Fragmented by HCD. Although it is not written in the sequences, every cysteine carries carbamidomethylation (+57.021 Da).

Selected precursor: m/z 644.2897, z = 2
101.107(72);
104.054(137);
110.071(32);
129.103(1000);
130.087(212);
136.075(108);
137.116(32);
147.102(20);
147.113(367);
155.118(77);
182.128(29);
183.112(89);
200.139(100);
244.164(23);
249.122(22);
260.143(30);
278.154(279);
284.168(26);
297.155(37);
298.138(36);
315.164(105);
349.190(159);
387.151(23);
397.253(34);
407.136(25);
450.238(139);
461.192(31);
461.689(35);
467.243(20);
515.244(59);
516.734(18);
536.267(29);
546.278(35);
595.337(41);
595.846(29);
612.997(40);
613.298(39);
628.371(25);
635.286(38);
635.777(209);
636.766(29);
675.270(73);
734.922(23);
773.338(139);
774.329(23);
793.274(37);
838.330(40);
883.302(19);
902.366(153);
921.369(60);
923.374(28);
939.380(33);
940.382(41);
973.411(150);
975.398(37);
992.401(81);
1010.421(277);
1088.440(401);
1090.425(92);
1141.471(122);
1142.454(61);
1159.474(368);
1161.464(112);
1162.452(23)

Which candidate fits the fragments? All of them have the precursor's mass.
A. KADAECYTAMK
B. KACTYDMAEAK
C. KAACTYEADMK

Candidate A, KADAECYTAMK.

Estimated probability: 99%
Marked peaks:
147.113: y_1
278.154: y_2
349.190: y_3
450.238: y_4
613.298: y_5
773.338: y_6
902.366: y_7
973.411: y_8
1088.440: y_9
1159.474: y_10
200.139: b_2
315.164: b_3
515.244: b_5
675.270: b_6
838.330: b_7
939.380: b_8
1010.421: b_9
1141.471: b_10
129.103: y_1-H2O
130.087: y_1-NH3
260.143: y_2-H2O
1142.454: y_10-NH3
182.128: b_2-H2O
183.112: b_2-NH3
297.155: b_3-H2O
298.138: b_3-NH3
249.122: b_5-H2O++
921.369: b_8-H2O
461.192: b_8-H2O++
461.689: b_8-NH3++
992.401: b_9-H2O
101.107: a_1
635.286: p-H2O++
635.777: p-NH3++
387.151: int. ADAE
104.054: immonium M
136.075: immonium Y